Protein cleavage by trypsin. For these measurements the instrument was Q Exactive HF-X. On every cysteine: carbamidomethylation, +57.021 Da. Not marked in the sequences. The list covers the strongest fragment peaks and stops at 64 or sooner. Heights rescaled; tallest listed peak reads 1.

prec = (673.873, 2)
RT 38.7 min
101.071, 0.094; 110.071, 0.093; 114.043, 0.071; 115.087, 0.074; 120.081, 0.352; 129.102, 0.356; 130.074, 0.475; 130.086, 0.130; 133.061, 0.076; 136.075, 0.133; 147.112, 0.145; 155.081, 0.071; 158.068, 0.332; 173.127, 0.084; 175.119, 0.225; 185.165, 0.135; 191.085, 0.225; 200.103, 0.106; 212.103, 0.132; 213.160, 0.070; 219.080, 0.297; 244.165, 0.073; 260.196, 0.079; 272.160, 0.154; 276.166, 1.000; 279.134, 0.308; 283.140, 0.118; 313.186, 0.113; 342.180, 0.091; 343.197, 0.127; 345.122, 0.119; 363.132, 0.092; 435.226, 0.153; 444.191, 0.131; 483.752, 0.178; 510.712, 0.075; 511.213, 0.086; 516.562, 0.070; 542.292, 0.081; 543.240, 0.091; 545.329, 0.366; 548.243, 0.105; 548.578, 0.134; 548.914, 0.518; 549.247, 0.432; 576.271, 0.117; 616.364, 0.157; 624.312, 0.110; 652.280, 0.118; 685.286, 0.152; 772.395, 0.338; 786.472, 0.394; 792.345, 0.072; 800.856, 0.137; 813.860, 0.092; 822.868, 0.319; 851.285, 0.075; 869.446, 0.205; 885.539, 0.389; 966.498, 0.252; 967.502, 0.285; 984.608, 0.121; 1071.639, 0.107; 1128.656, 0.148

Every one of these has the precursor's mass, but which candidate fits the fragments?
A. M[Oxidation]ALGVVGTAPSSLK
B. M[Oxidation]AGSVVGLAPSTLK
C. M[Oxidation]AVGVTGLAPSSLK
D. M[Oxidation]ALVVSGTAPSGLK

B fits best.

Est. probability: 0.99
Identified fragments:
- 129.102: y1-H2O
- 130.086: y1-NH3
- 147.112: y1
- 155.081: b2-CH4SO
- 191.085: a2
- 212.103: b3-CH4SO
- 219.080: b2
- 260.196: y2
- 343.197: internal GSVV
- 345.122: b4-H2O
- 363.132: b4
- 444.191: b5-H2O
- 545.329: y5
- 616.364: y6
- 786.472: y8
- 885.539: y9
- 984.608: y10
- 1071.639: y11
- 1128.656: y12